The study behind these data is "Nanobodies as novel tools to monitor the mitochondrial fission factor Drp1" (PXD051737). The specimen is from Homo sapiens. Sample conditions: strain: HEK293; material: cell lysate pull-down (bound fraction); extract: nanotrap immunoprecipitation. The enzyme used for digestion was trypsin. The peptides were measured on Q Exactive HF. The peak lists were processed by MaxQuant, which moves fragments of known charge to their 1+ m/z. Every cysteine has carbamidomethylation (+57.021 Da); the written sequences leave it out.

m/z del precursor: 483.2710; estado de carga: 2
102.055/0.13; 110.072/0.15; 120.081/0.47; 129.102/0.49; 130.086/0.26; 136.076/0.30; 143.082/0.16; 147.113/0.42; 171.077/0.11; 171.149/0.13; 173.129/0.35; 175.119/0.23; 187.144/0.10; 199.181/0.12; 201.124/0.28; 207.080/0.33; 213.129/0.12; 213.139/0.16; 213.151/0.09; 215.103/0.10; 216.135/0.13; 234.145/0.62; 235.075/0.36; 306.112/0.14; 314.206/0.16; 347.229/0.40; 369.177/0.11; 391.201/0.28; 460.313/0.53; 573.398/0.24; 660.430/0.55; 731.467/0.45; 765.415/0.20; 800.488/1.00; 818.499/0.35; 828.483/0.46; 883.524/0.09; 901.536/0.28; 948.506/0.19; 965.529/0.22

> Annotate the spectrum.
y1 +K: 147.113
y2 +S: 234.145
y3 +L: 347.229
y4 +L: 460.313
y5 +I: 573.398
y6 +S: 660.430
y7 +A: 731.467
y8 +S: 818.499
b2 +M(ox)S: 235.075
b3 +A: 306.112
y1-H2O: 129.102
y1-NH3: 130.086
y2-H2O: 216.135
y8-H2O: 800.488
b2-CH4SO: 171.077
a2: 207.080
precursor: 965.529
internal SI-CO: 173.129
internal SI: 201.124
internal SIL: 314.206

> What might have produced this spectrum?
M(ox)SASILLSK
Certainty: very high, 99%

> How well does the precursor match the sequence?
The error is +1.2 ppm, given a calculated m/z of 483.2704.

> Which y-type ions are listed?
y1, y2, y3, y4, y5, y6, y7 and y8.

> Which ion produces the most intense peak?
m/z 800.488 represents y8-H2O, namely the last 8 residues (SASILLSK), charge 1+ after loss of water.

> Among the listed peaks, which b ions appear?
b2 and b3.